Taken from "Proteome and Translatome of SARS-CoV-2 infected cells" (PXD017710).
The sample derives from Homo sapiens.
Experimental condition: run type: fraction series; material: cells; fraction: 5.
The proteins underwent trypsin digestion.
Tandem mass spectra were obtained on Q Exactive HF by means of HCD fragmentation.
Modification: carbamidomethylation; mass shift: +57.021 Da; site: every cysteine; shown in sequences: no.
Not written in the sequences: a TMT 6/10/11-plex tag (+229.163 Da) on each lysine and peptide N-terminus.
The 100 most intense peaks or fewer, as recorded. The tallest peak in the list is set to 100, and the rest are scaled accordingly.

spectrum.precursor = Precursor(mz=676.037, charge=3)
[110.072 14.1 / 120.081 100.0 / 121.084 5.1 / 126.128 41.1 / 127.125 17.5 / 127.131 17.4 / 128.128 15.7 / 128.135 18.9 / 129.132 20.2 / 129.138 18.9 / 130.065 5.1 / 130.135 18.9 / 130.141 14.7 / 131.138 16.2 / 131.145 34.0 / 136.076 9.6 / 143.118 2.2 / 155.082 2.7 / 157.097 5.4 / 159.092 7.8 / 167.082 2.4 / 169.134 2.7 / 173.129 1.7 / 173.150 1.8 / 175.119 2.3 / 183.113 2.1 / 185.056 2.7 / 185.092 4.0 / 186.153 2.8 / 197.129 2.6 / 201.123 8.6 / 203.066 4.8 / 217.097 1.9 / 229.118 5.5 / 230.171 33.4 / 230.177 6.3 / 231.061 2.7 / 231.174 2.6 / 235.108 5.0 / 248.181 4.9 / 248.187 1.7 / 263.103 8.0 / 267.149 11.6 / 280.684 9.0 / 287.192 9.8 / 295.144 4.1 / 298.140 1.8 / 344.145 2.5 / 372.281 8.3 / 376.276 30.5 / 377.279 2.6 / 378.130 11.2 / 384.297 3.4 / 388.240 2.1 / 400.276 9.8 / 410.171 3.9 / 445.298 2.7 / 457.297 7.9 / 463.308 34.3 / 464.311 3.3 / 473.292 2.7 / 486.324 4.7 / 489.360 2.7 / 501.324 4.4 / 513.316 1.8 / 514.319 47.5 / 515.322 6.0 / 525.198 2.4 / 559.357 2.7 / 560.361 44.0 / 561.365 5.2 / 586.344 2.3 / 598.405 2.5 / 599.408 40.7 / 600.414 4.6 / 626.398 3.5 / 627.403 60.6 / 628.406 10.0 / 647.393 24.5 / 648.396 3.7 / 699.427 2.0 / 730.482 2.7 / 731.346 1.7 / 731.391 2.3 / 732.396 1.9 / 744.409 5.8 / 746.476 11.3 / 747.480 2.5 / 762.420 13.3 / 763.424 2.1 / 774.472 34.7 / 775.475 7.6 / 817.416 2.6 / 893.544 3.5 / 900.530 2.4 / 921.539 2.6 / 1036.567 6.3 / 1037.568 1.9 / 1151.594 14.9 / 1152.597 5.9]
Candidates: {"GIGGIFFDDLDSPSK": "very high"}
Modified residues: only the fixed ones | Formula: C87[13C]8H146N18[15N]2O28 | Calculated monoisotopic mass: 2025.0825 Da | Share of listed intensity explained: 89% | Cleavages seen: 14 of 14 | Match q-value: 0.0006 | Protein match: Oxygen-dependent coproporphyrinogen-III oxidase, mitochondrial (CPOX, P36551) | Neutral mass: 2025.089 Da | Order not fixed by the main ion series: none
Annotation: 120.081: imm. F | 121.084: imm. F M+1 | 126.128: reporter | 127.125: reporter | 127.131: reporter | 128.128: reporter | 128.135: reporter | 129.132: reporter | 129.138: reporter | 130.135: reporter | 130.141: reporter | 131.138: reporter | 131.145: reporter | 157.097: internal SP-CO | 167.082: internal SP-H2O | 185.056: internal DS-H2O | 185.092: internal SP | 201.123: internal DL-CO | 203.066: internal DS | 229.118: internal DL | 230.171: tag ion | 231.061: internal DD | 231.174: tag ion M+1 | 235.108: internal FD-CO | 263.103: internal FD | 267.149: internal FF-CO | 280.684: y3++ | 287.192: b1 | 295.144: internal FF | 344.145: internal DDL | 372.281: a2 | 376.276: y1 | 377.279: y1 M+1 | 378.130: internal FDD | 400.276: b2 | 410.171: internal FFD | 445.298: y2-H2O | 457.297: b3 | 463.308: y2 | 464.311: y2 M+1 | 486.324: a4 | 514.319: b4 | 515.322: b4 M+1 | 525.198: internal FFDD | 560.361: y3 | 561.365: y3 M+1 | 599.408: a5 | 600.414: a5 M+1 | 627.403: b5 | 628.406: b5 M+1 | 647.393: y4 | 648.396: y4 M+1 | 744.409: y5-H2O | 746.476: a6 | 747.480: a6 M+1 | 762.420: y5 | 763.424: y5 M+1 | 774.472: b6 | 775.475: b6 M+1 | 893.544: a7 | 921.539: b7 | 1036.567: b8 | 1037.568: b8 M+1 | 1151.594: b9 | 1152.597: b9 M+1